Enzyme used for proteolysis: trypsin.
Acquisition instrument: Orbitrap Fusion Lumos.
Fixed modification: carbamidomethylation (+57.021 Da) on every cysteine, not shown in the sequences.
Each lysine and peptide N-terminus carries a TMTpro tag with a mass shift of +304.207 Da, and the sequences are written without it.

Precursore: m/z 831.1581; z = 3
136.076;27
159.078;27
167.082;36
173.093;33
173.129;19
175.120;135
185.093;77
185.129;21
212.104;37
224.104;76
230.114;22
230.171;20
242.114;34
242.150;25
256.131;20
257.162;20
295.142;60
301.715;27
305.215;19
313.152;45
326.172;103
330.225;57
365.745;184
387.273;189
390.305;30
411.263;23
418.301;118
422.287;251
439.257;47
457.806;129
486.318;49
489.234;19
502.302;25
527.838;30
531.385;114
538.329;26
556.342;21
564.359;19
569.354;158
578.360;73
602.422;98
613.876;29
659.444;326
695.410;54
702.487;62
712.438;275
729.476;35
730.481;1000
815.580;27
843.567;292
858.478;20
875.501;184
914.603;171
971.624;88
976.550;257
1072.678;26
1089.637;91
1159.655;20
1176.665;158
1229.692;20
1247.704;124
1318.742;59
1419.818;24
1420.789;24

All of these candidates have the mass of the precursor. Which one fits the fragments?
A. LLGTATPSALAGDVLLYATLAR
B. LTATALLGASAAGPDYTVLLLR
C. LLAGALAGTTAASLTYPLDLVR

LLAGALAGTTAASLTYPLDLVR (C).

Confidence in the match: 99%
Ions assigned: 175.12 (y1) | 387.27 (y3) | 502.30 (y4) | 712.44 (y6) | 875.50 (y7) | 976.55 (y8) | 1089.64 (y9) | 1176.67 (y10) | 1247.70 (y11) | 1318.74 (y12) | 418.30 (b1) | 531.39 (b2) | 602.42 (b3) | 659.44 (b4) | 730.48 (b5) | 843.57 (b6) | 914.60 (b7) | 971.62 (b8) | 1072.68 (b9) | 257.16 (y2-NH3) | 695.41 (y6-NH3) | 858.48 (y7-NH3) | 1229.69 (y11-H2O) | 390.31 (a1) | 702.49 (a5) | 159.08 (internal GT) | 173.09 (internal TA) | 185.13 (internal LA) | 212.10 (internal AGT-H2O) | 230.11 (internal AGT) | 242.15 (internal LAG) | 326.17 (internal PLD) | 439.26 (internal PLDL) | 489.23 (internal YPLD) | 538.33 (internal PLDLV) | 136.08 (immonium Y) | 305.22 (cleaved tag)